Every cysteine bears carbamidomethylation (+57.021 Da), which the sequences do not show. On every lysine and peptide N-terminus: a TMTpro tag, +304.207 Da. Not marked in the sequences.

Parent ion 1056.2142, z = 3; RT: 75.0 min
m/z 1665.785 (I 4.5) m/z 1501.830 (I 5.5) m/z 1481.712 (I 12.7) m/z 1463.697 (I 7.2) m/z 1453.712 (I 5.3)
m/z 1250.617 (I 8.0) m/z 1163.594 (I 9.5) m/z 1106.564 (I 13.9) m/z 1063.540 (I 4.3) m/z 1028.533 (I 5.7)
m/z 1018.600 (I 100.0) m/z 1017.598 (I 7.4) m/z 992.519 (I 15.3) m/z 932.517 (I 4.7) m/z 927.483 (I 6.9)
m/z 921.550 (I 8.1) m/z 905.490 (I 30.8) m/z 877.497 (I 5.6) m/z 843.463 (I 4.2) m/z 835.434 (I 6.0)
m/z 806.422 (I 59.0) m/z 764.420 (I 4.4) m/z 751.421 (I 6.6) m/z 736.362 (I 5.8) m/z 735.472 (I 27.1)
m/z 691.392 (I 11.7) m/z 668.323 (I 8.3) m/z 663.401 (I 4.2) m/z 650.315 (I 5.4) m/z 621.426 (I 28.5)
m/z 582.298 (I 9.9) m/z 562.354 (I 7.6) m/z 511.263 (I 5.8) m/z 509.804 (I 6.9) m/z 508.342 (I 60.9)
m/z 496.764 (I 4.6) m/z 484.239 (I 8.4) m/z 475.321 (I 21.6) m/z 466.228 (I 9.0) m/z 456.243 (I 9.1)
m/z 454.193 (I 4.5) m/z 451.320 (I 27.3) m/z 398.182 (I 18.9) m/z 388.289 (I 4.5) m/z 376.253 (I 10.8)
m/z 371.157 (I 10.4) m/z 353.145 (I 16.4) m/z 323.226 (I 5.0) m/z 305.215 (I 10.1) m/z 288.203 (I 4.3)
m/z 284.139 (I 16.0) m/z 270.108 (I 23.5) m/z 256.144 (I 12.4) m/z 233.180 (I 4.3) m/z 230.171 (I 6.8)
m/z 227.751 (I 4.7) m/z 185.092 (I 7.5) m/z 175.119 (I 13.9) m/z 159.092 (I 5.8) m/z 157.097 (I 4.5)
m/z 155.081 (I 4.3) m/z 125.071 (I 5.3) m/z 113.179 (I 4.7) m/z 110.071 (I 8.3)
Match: AVSEDVSNGSSGSPSPGDTLPWNLGK
Confidence: 99%
Alternatives: none
Mods: only the fixed ones; Mass error: +4.2 ppm; Intensity explained: 79%; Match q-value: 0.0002; Precursor neutral mass: 3165.621 Da
Ions assigned: 451.320 = y1, 508.342 = y2, 621.426 = y3, 735.472 = y4, 921.550 = y5, 1018.600 = y6, 509.804 = y6^2, 1501.830 = y11, 751.421 = y11^2, 843.463 = y13^2, 376.253 = b1, 475.321 = b2, 562.354 = b3, 691.392 = b4, 806.422 = b5, 905.490 = b6, 992.519 = b7, 1106.564 = b8, 1163.594 = b9, 1250.617 = b10, 1481.712 = b13, 1665.785 = b15, 1463.697 = b13-18, 663.401 = a4, 877.497 = a6, 1453.712 = a13, 155.081 = internal PG, 157.097 = internal SP-28, 185.092 = internal SP, 256.144 = internal PW-28, 270.108 = internal PGD, 284.139 = internal PW, 371.157 = internal PGDT, 398.182 = internal PWN, 454.193 = internal PSPGD, 484.239 = internal PGDTL, 511.263 = internal LPWN, 159.092 = W immonium, 305.215 = cleaved tag

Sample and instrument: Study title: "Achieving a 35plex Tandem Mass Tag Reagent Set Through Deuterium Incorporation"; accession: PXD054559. The sample was taken from Homo sapiens. Digestion of the proteins employed trypsin. Fragment ions were generated by HCD.